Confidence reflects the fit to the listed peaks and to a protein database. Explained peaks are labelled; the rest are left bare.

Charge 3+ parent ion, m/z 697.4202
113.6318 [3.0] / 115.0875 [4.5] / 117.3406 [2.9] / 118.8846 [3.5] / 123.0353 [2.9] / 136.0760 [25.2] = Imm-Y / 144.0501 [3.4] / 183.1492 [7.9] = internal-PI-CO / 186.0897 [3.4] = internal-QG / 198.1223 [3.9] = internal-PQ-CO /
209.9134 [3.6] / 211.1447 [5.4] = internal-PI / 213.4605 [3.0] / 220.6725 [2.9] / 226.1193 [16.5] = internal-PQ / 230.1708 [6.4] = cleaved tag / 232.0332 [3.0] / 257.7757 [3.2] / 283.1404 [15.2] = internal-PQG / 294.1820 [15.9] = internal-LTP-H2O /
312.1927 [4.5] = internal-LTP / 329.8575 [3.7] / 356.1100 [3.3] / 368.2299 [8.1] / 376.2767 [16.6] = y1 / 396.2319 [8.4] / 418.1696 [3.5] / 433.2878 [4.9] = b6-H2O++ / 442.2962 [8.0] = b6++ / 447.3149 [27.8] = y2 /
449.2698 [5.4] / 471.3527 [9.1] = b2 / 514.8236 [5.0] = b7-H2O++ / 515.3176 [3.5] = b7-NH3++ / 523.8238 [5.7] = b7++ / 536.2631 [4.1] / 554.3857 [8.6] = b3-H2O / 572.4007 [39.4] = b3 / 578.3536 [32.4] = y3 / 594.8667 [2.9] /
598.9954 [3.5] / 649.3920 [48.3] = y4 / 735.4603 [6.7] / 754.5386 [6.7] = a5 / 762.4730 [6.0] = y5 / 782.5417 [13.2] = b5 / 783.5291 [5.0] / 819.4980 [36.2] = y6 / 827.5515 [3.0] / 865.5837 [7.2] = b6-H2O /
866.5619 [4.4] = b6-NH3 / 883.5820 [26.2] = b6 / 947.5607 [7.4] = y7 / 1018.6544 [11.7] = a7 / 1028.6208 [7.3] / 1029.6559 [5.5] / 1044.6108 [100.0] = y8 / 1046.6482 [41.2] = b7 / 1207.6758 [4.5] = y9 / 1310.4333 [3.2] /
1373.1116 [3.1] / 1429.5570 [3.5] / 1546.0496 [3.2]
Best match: K(+229.16)LTPITYPQGLAMAK(+229.16)
Confidence in the match: fairly high, 85%
Other contenders: (+229.16)-KLTPITYPQGLAMAK(+229.16) (very low, 10%)
Localization is not certain.
Formula: C91[13C]8H166N20[15N]2O24S
Theoretical neutral mass: 2089.2375 Da
Precursor error: +0.6 ppm
Bonds covered: 12 of 14
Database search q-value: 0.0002
From protein: Ras-related C3 botulinum toxin substrate 1 (Rac1, P63001)

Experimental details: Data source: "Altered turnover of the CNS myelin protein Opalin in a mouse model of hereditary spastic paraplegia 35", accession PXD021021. The sample analysed here came from Mus musculus. Experimental condition: material: brain myelin; mixed conditions: wild type and FA2H knockout at 6, 13 and 17 months. Cleaved with trypsin. What were the spectra measured on? LTQ Orbitrap Velos. Fragment m/z values are singly charged equivalents where a charge could be assigned, and as recorded otherwise.